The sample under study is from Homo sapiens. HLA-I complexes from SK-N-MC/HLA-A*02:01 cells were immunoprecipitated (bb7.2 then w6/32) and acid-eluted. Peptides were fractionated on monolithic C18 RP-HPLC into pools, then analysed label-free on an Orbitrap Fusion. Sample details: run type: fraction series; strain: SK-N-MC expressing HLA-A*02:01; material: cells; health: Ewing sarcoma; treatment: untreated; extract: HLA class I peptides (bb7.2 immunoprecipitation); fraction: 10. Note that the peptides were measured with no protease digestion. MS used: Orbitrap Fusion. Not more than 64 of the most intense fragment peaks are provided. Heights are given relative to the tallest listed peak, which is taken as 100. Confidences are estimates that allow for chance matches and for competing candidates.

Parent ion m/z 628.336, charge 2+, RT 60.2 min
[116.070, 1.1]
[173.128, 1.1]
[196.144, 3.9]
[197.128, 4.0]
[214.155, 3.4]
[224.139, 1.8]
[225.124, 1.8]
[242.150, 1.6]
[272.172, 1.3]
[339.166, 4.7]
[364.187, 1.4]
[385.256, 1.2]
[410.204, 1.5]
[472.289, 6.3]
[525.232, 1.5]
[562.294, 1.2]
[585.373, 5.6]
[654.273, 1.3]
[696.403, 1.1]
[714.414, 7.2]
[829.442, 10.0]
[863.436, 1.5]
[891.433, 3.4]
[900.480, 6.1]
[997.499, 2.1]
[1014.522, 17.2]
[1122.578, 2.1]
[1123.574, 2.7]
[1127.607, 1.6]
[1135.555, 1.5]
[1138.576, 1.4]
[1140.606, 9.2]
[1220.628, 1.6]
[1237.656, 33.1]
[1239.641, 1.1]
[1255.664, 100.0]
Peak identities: y(1) 116.070, y(2) 272.172, y(3) 385.256, y(4) 472.289, y(5) 585.373, y(6) 714.414, y(7) 829.442, y(8) 900.480, y(9) 1014.522, y(10) 1127.607, b(2) 242.150, b(10) 1140.606, y(6)-H2O 696.403, y(9)-NH3 997.499, b(2)-H2O 224.139, b(2)-NH3 225.124, b(3)-NH3 339.166, b(4)-NH3 410.204, b(5)-NH3 525.232, b(6)-NH3 654.273, b(10)-NH3 1123.574, b(10)-NH3++ 562.294, a(2) 214.155, p 1255.664
Plausible peptides:
- QLNADEISLRP, 99%
Mods: none
Formula: C53H90N16O19
Calculated mass: 1254.6568 Da
Intensity explained: 77%
Backbone bonds with an ion: 10 of 10
Protein's organism: Homo sapiens
Residues whose order the peaks leave open: none